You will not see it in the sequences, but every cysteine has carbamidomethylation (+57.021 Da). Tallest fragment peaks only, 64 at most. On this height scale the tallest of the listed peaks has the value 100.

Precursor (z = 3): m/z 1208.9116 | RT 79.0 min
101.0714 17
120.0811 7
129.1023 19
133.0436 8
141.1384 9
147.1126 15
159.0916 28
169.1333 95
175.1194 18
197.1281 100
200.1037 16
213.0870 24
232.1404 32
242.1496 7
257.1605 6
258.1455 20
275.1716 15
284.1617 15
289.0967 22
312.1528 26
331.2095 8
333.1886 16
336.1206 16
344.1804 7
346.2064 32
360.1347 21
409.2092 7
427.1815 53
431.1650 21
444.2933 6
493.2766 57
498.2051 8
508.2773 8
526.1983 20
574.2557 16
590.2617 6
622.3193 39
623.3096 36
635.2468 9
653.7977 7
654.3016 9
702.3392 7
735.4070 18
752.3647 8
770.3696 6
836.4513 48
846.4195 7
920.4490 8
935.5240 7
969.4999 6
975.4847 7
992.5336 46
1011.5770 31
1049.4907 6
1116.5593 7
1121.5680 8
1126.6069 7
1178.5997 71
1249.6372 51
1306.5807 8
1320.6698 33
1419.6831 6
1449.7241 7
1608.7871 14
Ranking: {"(+26)-VAPDVDFKAFEEQLQSWCQAAGEGVTLEFAQK": "90%"}
Calculated mass: 3623.7242 Da; Intensity explained: 77%; Bonds covered: 21 of 31; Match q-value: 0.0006; Organism: Homo sapiens; Residues the ladder does not order: V1-A2, P3-D4, K8-A9, E11-W17, C18-Q19
Explained peaks: immonium Q at 101.0714; immonium F at 120.0811; y1-H2O at 129.1023; immonium C(cam) at 133.0436; y1 at 147.1126; immonium W at 159.0916; a2 at 169.1333; b2 at 197.1281; int. QA at 200.1037; int. PD at 213.0870; int. QL at 242.1496; y2-H2O at 257.1605; y2-NH3 at 258.1455; y2 at 275.1716; int. CQ at 289.0967; int. PDV at 312.1528; int. TLE at 344.1804; y3 at 346.2064; int. CQA at 360.1347; b4 at 409.2092; int. PDVD at 427.1815; y4 at 493.2766; b5 at 508.2773; y5 at 622.3193; b6 at 623.3096; y6 at 735.4070; b7-H2O at 752.3647; b7 at 770.3696; y7 at 836.4513; y8 at 935.5240; b9 at 969.4999; y9 at 992.5336; b10 at 1116.5593; y10 at 1121.5680; y11 at 1178.5997; y12 at 1249.6372; y13 at 1320.6698; y25-NH3++ at 1419.6831; y15 at 1608.7871

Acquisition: Derived from Homo sapiens. Sample details: run type: fraction series; material: kidney cortex biopsy, pooled; fraction: gel slice 15. Enzyme used for proteolysis: trypsin. Spectra from Q Exactive HF.